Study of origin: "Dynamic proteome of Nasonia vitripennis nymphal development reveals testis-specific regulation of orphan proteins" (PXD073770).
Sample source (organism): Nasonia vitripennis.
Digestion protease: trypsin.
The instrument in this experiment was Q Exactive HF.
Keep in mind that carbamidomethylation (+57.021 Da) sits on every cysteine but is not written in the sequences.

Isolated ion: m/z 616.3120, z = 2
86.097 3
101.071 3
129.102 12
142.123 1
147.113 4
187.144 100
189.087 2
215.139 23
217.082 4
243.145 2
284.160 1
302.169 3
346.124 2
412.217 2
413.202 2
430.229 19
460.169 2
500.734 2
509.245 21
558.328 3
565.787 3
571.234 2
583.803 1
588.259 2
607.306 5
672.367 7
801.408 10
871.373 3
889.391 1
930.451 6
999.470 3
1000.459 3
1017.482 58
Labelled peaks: a2 at 187.144; y9 at 1017.482; b2 at 215.139; y9++ at 509.245; y4 at 430.229; y1-H2O at 129.102; y7 at 801.408; y6 at 672.367; y8 at 930.451; precursor-H2O++ at 607.306; internal SE at 217.082; y1 at 147.113; y5 at 558.328; b3 at 302.169; immonium L/I at 86.097; y9-H2O at 999.470; y10++ at 565.787; y9-NH3 at 1000.459; internal SEE at 346.124; internal SE-CO at 189.087; internal SEEN at 460.169; internal NK at 243.145; y4-H2O at 412.217; y9-NH3++ at 500.734; b4-H2O at 413.202; b3-H2O at 284.160
Top candidate: TISEENKPGEK
Certainty: 99%
Other contenders: n/a
Elemental formula: C51H86N14O21
Calculated monoisotopic mass: 1230.6092 Da
Backbone bonds with an ion: 8 of 10
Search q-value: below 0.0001
From protein: Succinate dehydrogenase [ubiquinone] flavoprotein subunit, mitochondrial (100119074, A0A7M6UDF0)
Position in protein: 467-477
Neutral mass: 1230.609 Da